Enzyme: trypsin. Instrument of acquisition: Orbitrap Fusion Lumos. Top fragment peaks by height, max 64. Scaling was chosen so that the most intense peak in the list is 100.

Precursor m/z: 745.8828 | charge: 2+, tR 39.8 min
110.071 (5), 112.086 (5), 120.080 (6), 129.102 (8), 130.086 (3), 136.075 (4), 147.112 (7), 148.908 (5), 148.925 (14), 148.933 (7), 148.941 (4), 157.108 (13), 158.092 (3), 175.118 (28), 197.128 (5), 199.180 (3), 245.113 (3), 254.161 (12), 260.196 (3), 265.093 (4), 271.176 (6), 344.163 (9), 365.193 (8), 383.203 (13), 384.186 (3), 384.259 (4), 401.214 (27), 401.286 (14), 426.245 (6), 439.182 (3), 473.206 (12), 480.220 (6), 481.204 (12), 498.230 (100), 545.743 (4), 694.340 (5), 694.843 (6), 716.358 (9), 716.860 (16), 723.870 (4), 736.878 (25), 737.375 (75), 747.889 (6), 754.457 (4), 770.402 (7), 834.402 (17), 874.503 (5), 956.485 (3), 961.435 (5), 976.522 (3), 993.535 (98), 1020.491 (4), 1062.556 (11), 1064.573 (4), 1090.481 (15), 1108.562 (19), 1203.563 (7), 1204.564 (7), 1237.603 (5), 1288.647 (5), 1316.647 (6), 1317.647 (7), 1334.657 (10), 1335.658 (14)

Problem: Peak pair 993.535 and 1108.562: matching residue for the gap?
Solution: The observed gap, 115.027, agrees with the residue mass of asparagine (N) with deamidation, 115.027.

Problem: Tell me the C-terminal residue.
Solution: Residue: arginine (R).

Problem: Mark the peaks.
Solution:
175.118 y1 +R
401.286 y3 +LL
993.535 y9
1108.562 y10 +N[Deamidated]
1237.603 y11 +E
1334.657 y12 +P
254.161 b2 +RP
383.203 b3 +E
498.230 b4 +N[Deamidated]
961.435 b9
1090.481 b10 +E
545.743 b10^2+
1203.563 b11 +L
1316.647 b12 +L
157.108 y1-H2O
158.092 y1-NH3
271.176 y2-NH3
384.259 y3-NH3
365.193 b3-H2O
480.220 b4-H2O
481.204 b4-NH3
1288.647 a12
736.878 precursor-H2O^2+
737.375 precursor-NH3^2+
112.086 immonium R-NH3
120.080 immonium F
1204.564 b11 13C
1317.647 b12 13C
1335.658 y12 13C

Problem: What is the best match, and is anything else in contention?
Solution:
1) RPEN[Deamidated]GTSFAELLR | very strong